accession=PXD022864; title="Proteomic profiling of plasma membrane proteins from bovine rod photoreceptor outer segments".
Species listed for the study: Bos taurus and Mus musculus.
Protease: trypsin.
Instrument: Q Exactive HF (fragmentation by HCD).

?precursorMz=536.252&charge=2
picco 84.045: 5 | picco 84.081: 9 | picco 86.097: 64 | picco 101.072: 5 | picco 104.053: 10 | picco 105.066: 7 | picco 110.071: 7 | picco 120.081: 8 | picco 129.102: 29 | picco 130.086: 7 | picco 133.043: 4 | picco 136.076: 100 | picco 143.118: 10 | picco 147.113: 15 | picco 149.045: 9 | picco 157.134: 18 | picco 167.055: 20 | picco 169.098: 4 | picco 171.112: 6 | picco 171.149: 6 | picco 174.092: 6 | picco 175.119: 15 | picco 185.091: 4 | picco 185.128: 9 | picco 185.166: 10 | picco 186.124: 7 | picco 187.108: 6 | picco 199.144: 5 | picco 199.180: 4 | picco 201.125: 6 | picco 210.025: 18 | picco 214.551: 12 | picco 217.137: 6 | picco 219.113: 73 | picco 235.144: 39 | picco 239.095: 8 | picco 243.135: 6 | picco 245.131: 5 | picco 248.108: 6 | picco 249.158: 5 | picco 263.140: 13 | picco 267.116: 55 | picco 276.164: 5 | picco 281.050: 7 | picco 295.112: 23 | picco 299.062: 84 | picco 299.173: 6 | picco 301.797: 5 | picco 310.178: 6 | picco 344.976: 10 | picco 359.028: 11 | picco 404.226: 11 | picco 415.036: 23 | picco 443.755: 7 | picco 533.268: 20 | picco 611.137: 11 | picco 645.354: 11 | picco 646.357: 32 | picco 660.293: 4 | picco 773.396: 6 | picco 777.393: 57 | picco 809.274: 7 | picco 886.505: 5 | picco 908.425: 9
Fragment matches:
175.119	y1 +R
276.164	y2 +T
404.226	y3 +Q
533.268	y4 +E
646.357	y5 +L
777.393	y6 +M
908.425	y7 +M
295.112	b2 +YM
267.116	a2
84.045	immonium E-H2O
86.097	immonium L/I
101.072	immonium Q
104.053	immonium M
136.076	immonium Y
Peptide call: YMMLEQTR, almost certain
Modifications: none
Calculated monoisotopic mass: 1070.4889 Da
Intensity explained: 40%
Backbone bonds with an ion: 7 of 7
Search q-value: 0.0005
Protein: Rod cGMP-specific 3',5'-cyclic phosphodiesterase subunit alpha (Pde6a, P27664)
Taxon: Mus musculus
Observed mass: 1070.489 Da